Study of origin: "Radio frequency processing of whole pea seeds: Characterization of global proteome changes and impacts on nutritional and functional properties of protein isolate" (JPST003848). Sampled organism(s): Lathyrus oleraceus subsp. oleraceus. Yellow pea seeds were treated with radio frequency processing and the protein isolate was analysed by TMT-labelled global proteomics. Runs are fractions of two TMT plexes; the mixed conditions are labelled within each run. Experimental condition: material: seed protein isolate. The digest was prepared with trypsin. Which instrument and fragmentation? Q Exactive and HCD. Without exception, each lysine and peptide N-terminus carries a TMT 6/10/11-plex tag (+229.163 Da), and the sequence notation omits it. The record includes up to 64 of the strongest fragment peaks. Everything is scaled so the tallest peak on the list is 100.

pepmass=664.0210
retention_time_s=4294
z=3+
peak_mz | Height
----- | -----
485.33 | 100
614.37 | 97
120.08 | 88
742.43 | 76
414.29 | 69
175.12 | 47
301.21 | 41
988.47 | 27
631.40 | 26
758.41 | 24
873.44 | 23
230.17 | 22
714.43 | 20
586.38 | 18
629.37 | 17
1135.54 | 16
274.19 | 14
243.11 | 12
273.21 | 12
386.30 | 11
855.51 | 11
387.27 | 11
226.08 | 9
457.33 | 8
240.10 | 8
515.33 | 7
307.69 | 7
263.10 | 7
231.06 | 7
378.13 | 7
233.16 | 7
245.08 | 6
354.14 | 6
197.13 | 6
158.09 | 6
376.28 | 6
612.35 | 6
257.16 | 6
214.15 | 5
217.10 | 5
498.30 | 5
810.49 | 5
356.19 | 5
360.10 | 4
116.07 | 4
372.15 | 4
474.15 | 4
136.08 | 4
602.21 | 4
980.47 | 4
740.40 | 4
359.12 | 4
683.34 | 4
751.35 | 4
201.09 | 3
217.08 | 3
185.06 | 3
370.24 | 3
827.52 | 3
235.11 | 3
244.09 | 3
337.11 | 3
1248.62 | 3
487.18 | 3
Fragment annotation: 485.33: b3, 614.37: b4, 120.08: immonium F, 742.43: b5, 414.29: b2, 175.12: y1, 301.21: b1, 988.47: y8, 758.41: y6, 873.44: y7, 230.17: cleaved tag, 714.43: a5, 586.38: a4, 629.37: y5, 1135.54: y9, 274.19: y2, 243.11: int(NQ), 273.21: a1, 386.30: a2, 855.51: b6, 387.27: y3, 226.08: int(EN-18), 457.33: a3, 515.33: y4, 263.10: int(FD), 231.06: int(DD), 378.13: int(FDD), 245.08: int(DE), 354.14: int(ENQ-18), 158.09: y1-17, 612.35: y5-17, 257.16: y2-17, 498.30: y4-17, 356.19: int(NQL), 360.10: int(DDE), 372.15: int(ENQ), 474.15: int(DDEN), 740.40: y6-18, 359.12: int(DEN), 201.09: int(AE), 217.08: int(DE-28), 370.24: y3-17, 827.52: a6, 235.11: int(FD-28), 244.09: int(EN), 1248.62: y10, 487.18: int(DENQ)
Interpretation: ALAEQLFDDENQLVR
Assignment confidence: very high
Modified residues: only the fixed ones
Precursor mass error: +2.1 ppm
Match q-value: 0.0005
Observed mass: 1989.041 Da
Residues whose order the peaks leave open: none